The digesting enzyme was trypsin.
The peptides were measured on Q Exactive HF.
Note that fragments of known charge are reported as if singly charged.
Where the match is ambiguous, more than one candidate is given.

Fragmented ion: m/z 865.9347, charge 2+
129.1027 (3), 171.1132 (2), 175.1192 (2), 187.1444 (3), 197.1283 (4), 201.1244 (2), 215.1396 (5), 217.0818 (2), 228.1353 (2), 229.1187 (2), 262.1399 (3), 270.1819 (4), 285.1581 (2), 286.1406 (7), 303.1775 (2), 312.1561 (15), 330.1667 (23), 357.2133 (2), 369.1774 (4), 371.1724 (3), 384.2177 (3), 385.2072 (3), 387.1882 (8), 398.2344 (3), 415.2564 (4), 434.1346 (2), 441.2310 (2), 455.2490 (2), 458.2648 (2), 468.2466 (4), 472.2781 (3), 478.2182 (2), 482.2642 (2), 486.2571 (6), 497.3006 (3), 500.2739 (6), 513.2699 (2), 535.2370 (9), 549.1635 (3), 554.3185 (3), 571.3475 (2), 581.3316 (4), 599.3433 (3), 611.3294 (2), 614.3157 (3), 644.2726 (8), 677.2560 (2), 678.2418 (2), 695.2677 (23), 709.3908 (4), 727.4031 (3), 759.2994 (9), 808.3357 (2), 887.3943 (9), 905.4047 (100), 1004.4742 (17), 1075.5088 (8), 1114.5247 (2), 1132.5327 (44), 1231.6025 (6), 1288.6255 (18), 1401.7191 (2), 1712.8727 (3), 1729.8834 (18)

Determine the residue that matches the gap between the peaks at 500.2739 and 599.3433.
The difference is 99.0694, which corresponds to valine (V), residue mass 99.0684.

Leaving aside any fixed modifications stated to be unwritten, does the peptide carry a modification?
Yes, specifically carbamidomethylation on C12.

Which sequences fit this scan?
LTDLGVGAVPIC[Carbamidomethyl]GTDDK
Match confidence: almost certain
Runners-up: none

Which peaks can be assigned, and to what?
y2 = 262.1399, y4 = 478.2182, y5 = 535.2370, y6 = 695.2677, y8 = 905.4047, y9 = 1004.4742, y10 = 1075.5088, y11 = 1132.5327, y12 = 1231.6025, y13 = 1288.6255, y14 = 1401.7191, b2 = 215.1396, b3 = 330.1667, b5 = 500.2739, b6 = 599.3433, b8 = 727.4031, y1-H2O = 129.1027, y6-H2O = 677.2560, y6-NH3 = 678.2418, y8-H2O = 887.3943, y11-H2O = 1114.5247, b2-H2O = 197.1283, b3-H2O = 312.1561, b5-H2O = 482.2642, b6-H2O = 581.3316, b8-H2O = 709.3908, a2 = 187.1444, a5 = 472.2781, a6 = 571.3475, int. LG = 171.1132, int. DL-CO = 201.1244, int. TD = 217.0818, int. VGA = 228.1353, int. DL = 229.1187, int. LGV = 270.1819, int. GVGA = 285.1581, int. DLG = 286.1406, int. DLGV = 385.2072, int. TDLG = 387.1882, int. C[Carbamidomethyl]GTD = 434.1346, int. PIC[Carbamidomethyl]GTD = 644.2726

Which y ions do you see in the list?
y2, y4, y5, y6, y8, y9, y10, y11, y12, y13 and y14.

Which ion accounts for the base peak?
The ion at m/z 905.4047 is y8, corresponding to the last 8 residues (PICGTDDK), charge 1+.